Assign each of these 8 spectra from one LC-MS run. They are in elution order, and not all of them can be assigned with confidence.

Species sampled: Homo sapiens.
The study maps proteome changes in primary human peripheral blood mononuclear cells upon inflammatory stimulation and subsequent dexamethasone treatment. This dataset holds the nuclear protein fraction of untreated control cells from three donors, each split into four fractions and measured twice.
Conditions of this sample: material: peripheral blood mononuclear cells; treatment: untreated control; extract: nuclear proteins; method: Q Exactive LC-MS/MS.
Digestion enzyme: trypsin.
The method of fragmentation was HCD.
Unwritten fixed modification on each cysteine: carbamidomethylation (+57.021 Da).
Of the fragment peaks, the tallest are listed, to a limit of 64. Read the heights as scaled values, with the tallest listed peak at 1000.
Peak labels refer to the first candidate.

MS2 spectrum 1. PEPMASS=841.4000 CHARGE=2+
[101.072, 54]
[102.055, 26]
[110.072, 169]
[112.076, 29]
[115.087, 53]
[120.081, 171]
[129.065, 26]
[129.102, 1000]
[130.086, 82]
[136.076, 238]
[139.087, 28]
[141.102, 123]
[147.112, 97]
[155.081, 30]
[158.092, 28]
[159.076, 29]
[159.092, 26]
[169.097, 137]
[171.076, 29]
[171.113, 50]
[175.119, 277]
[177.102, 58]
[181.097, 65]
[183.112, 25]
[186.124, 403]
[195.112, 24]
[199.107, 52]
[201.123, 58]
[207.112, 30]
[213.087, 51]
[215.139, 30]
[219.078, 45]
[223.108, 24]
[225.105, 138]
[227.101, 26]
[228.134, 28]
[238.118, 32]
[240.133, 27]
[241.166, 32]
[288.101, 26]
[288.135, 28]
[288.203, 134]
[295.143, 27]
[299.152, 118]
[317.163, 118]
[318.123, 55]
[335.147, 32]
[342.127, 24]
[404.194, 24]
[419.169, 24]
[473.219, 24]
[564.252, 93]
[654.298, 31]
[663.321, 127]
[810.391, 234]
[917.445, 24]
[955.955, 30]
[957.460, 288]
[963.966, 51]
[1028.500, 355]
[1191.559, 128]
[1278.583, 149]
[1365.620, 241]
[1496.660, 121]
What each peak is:
- y1, 175.119
- y2, 335.147
- y4, 564.252
- y5, 663.321
- y6, 810.391
- y7, 957.460
- y8, 1028.500
- y9, 1191.559
- y10, 1278.583
- y11, 1365.620
- y12, 1496.660
- b2, 186.124
- b3, 317.163
- b4, 404.194
- b6, 654.298
- y1-NH3, 158.092
- y2-NH3, 318.123
- y3-NH3, 419.169
- b2-NH3, 169.097
- b3-H2O, 299.152
- b5-H2O, 473.219
- int MS, 219.078
- int VQ, 228.134
- int FF, 295.143
- Q immonium, 101.072
- F immonium, 120.081
- Y immonium, 136.076
Rank 1: GKMSSYAFFVQTCR, fairly high

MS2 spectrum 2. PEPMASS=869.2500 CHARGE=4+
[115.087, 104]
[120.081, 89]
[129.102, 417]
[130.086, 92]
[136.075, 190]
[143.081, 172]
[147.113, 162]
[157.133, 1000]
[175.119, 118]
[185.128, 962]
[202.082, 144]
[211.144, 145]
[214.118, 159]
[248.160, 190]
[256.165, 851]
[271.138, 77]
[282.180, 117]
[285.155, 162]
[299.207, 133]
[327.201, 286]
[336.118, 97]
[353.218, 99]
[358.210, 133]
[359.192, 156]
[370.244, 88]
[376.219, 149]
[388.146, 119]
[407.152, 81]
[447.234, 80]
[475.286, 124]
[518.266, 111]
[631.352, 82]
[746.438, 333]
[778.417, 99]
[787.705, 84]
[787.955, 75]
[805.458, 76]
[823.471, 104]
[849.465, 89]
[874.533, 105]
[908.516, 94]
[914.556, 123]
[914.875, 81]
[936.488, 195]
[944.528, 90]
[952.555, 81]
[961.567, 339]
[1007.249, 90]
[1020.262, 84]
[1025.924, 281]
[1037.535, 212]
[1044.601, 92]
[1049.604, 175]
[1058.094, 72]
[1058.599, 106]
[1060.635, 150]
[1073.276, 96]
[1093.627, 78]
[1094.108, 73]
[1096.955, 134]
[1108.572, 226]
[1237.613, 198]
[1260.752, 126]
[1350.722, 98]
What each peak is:
- y1, 147.113
- y2, 248.160
- y3, 376.219
- y4, 475.286
- y7, 746.438
- y8, 874.533
- y9, 961.567
- y10, 1060.635
- y12, 1260.752
- y27 3+, 1007.249
- b2, 185.128
- b3, 256.165
- b4, 327.201
- b23 3+, 805.458
- y1-H2O, 129.102
- y1-NH3, 130.086
- y3-H2O, 358.210
- y3-NH3, 359.192
- a2, 157.133
- a4, 299.207
- int AA-CO, 115.087
- int AA, 143.081
- int NS, 202.082
- int AAA, 214.118
- int AAAG, 271.138
- int GYD, 336.118
- Y immonium, 136.075
Rank 1: ALAAAGYDVEKN(+0.98)NSRIKLGLKSLVSKGTLVQTK, very low; ALAAAGYDVEKN(+0.98)NSRIKLGIKSLVSKGTLVQTK, very low; ALAAAGYDVEKNNSRIKLGLKSLVSKGTLVQTK as its M+1 isotope, very low; ALAAAGYDVEKNN(+0.98)SRIKLGLKSLVSKGTLVQTK, very low

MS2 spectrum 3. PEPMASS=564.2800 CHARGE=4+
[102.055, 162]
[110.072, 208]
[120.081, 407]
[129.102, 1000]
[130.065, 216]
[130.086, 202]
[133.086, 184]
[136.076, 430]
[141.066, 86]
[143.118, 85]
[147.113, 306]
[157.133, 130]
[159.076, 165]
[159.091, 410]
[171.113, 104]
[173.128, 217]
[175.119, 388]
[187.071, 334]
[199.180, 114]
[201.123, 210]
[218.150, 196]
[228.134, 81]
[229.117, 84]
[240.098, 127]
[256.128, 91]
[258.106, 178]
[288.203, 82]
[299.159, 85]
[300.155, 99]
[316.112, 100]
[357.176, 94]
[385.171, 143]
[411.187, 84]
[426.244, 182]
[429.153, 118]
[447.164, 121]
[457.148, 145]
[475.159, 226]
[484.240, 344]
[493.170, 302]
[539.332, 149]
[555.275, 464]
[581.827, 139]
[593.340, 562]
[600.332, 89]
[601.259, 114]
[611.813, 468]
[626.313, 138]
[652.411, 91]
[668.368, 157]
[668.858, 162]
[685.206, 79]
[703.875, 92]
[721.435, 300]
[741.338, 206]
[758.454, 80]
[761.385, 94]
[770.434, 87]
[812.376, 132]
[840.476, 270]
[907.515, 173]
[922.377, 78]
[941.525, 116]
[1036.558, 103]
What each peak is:
- y1, 175.119
- y5, 593.340
- y6, 721.435
- y7, 907.515
- y8, 1036.558
- y10 2+, 611.813
- y12 2+, 703.875
- y13 2+, 761.385
- int EVA, 300.155
- int GEE, 316.112
- int VAAD, 357.176
- E immonium, 102.055
- Y immonium, 136.076
- W immonium, 159.091
Rank 1: (+43.01)-M(+15.99)ATEVAADALGEEWKGYVVR, fairly high

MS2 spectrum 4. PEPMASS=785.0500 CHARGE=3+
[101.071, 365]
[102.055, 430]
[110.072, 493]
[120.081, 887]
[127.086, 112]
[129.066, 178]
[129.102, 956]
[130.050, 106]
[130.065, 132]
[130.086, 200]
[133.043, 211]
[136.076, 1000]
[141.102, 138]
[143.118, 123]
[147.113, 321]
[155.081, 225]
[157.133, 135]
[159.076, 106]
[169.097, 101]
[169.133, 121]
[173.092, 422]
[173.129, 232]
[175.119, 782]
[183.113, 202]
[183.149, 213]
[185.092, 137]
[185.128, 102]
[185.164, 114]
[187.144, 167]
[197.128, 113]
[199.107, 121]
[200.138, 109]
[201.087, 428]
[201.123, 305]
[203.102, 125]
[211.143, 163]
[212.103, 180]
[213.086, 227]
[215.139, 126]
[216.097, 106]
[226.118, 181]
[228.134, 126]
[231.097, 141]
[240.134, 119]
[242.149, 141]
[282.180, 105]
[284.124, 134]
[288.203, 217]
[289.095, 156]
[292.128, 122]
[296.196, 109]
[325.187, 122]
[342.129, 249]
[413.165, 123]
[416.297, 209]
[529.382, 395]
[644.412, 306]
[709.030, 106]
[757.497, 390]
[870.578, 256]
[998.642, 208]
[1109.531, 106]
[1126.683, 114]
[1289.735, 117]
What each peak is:
- y1, 175.119
- y2, 288.203
- y3, 416.297
- y4, 529.382
- y5, 644.412
- y6, 757.497
- y7, 870.578
- y8, 998.642
- y9, 1126.683
- b2, 201.087
- y3-NH3 2+, 200.138
- b3-H2O, 284.124
- b4-H2O, 413.165
- a2, 173.092
- Q immonium, 101.071
- E immonium, 102.055
- C(cam) immonium, 133.043
- Y immonium, 136.076
Rank 1: AETECQN(+0.98)TEYQQLLDIKIR, low; AETECQ(+0.98)NTEYQQLLDIKIR, low; AETECQNTEYQ(+0.98)QLLDIKIR, very low
The fragments leave the site open.

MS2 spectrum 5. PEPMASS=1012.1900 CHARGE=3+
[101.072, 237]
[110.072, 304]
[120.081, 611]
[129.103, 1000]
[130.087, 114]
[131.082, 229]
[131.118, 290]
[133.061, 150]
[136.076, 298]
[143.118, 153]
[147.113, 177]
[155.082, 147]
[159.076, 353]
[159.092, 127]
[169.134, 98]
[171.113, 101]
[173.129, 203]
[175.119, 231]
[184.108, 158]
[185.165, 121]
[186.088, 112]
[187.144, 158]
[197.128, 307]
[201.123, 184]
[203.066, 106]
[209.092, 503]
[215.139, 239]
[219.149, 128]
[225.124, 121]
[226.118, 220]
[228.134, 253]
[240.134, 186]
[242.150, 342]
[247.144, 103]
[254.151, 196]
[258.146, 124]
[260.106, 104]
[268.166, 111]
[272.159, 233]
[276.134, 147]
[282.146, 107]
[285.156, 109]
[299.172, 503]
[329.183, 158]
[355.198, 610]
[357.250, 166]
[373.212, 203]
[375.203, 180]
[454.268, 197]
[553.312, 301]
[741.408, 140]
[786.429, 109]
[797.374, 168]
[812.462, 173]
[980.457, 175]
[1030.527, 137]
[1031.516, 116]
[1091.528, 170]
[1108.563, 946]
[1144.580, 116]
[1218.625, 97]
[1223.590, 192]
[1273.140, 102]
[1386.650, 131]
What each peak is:
- y1, 147.113
- y4, 553.312
- y6, 797.374
- y9, 1108.563
- y10, 1223.590
- y11, 1386.650
- y17 2+, 1030.527
- b2, 159.076
- b3, 272.159
- b4, 373.212
- y1-H2O, 129.103
- y1-NH3, 130.087
- y9-NH3, 1091.528
- y21-NH3 2+, 1273.140
- b3-H2O, 254.151
- b4-H2O, 355.198
- b5-H2O, 454.268
- a2, 131.082
- int VQG, 285.156
- int QGI, 299.172
- int TVQ, 329.183
- int VQF, 375.203
- Q immonium, 101.072
- F immonium, 120.081
- Y immonium, 136.076
Rank 1: SALTVQFVQGIFVEKYDPTIEDSYRK as its M+1 isotope, low; SALTVQFVQ(+0.98)GIFVEKYDPTIEDSYRK, very low

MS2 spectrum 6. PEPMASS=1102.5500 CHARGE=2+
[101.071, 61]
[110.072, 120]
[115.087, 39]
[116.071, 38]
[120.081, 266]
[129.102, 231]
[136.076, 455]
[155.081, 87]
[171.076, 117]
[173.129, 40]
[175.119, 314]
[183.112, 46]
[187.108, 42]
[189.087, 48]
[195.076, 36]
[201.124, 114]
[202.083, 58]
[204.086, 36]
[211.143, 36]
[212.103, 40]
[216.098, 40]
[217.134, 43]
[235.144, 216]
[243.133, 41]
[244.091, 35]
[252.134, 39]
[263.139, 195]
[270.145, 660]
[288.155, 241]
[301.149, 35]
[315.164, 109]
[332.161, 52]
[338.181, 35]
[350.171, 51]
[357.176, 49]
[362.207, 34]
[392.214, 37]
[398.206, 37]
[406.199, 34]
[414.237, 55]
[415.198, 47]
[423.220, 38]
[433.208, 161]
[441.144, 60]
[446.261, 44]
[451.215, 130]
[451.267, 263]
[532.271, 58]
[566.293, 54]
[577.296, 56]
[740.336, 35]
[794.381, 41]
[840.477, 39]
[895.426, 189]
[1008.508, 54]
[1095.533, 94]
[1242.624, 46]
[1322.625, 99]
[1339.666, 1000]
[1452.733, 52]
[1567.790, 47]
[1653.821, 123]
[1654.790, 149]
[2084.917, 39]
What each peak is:
- y1, 175.119
- y2, 338.181
- y3, 451.267
- y4, 566.293
- y6, 794.381
- y7, 895.426
- y8, 1008.508
- y9, 1095.533
- y10, 1242.624
- y11, 1339.666
- y12, 1452.733
- y13, 1567.790
- y14, 1654.790
- b2, 189.087
- b3, 288.155
- b4, 451.215
- y11-NH3, 1322.625
- b2-H2O, 171.076
- b3-H2O, 270.145
- b4-H2O, 433.208
- b5-H2O, 532.271
- a4, 423.220
- int TV-CO, 173.129
- int TV-H2O, 183.112
- int VS, 187.108
- int TV, 201.124
- int LP, 211.143
- int TN, 216.098
- int VY-CO, 235.144
- int VY, 263.139
- int PFS, 332.161
- int YVS, 350.171
- int VYV, 362.207
- F immonium, 120.081
- Y immonium, 136.076
Rank 1: STVYVSN(+0.98)LPFSLTNNDLYR, high

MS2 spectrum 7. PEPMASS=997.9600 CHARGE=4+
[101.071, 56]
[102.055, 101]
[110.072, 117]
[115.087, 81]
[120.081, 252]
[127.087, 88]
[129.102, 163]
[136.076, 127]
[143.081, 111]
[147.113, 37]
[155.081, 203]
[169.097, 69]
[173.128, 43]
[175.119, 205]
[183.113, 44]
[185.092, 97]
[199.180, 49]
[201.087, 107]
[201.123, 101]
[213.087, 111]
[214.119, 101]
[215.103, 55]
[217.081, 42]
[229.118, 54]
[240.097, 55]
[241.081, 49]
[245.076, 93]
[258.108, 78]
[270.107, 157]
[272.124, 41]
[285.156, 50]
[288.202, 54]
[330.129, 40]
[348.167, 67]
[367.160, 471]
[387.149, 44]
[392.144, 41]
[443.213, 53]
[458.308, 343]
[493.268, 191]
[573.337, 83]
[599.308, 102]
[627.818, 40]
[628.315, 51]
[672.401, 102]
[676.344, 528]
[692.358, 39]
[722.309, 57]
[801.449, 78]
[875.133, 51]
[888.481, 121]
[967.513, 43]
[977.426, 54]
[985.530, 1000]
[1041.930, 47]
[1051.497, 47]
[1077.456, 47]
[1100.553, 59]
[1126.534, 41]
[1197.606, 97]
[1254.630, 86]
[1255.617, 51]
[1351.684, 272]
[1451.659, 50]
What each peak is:
- y1, 175.119
- y2, 288.202
- y4, 458.308
- y5, 573.337
- y6, 672.401
- y7, 801.449
- y8, 888.481
- y9, 985.530
- y9 2+, 493.268
- y10, 1100.553
- y11, 1197.606
- y11 2+, 599.308
- y12, 1254.630
- y12 2+, 627.818
- y13, 1351.684
- y13 2+, 676.344
- b2, 215.103
- b4, 443.213
- b12, 1451.659
- b16 2+, 977.426
- b17 2+, 1041.930
- y9-H2O, 967.513
- int AA-CO, 115.087
- int PG-CO, 127.087
- int AA, 143.081
- int PG, 155.081
- int PS, 185.092
- int EA, 201.087
- int DI-CO, 201.123
- int PD, 213.087
- int AAA, 214.119
- int SE, 217.081
- int DI, 229.118
- int DE, 245.076
- int GPD, 270.107
- int EAA, 272.124
- int AAAA, 285.156
- int EEA, 330.129
- int PGPD, 367.160
- int DEF, 392.144
- E immonium, 102.055
- F immonium, 120.081
- y12 2+ iso1, 628.315
Rank 1: VDIDEFDENKFVDEQ(+0.98)EEAAAAAAEPGPDPSEVDGLLR, medium; VDIDEFDEN(+0.98)KFVDEQEEAAAAAAEPGPDPSEVDGLLR, very low; VDIDEFDENKFVDEQEEAAAAAAEPGPDPSEVDGLLR as its M+1 isotope, very low

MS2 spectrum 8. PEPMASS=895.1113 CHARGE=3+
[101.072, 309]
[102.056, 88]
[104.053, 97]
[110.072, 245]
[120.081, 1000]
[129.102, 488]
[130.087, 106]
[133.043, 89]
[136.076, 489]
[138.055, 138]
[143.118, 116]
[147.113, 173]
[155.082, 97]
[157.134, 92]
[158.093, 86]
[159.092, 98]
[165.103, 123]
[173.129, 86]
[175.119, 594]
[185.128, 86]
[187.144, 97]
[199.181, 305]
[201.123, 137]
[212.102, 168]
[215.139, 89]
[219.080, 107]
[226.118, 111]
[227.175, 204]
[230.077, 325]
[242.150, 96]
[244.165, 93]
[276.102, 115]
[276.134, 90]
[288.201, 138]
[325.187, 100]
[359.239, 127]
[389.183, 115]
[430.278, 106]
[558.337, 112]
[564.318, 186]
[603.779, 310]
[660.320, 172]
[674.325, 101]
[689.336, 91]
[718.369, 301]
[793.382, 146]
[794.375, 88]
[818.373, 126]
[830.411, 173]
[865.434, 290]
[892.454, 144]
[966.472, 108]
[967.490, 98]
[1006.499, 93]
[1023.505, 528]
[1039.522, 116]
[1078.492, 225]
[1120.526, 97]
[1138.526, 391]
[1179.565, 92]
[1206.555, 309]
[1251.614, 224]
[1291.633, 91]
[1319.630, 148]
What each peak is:
- y1, 175.119
- y2, 288.201
- y3, 359.239
- y4, 430.278
- y5, 558.337
- y6, 718.369
- y7, 865.434
- y8, 966.472
- y9, 1023.505
- y10, 1138.526
- y11, 1251.614
- b2, 230.077
- b6, 689.336
- b7, 818.373
- b9, 1078.492
- b10, 1206.555
- b10 2+, 603.779
- b11, 1319.630
- b11 2+, 660.320
- y1-NH3, 158.093
- y10-H2O, 1120.526
- a11, 1291.633
- int AL-CO, 157.134
- int AL, 185.128
- int IL-CO, 199.181
- int IL, 227.175
- int QI, 242.150
- int PYQ, 389.183
- Q immonium, 101.072
- E immonium, 102.056
- F immonium, 120.081
- C(cam) immonium, 133.043
- Y immonium, 136.076
Rank 1: NN(+0.98)FGVREPYQILLDGTFCQAALR, low; N(+0.98)NFGVREPYQILLDGTFCQAALR, very low
The fragments leave the site open.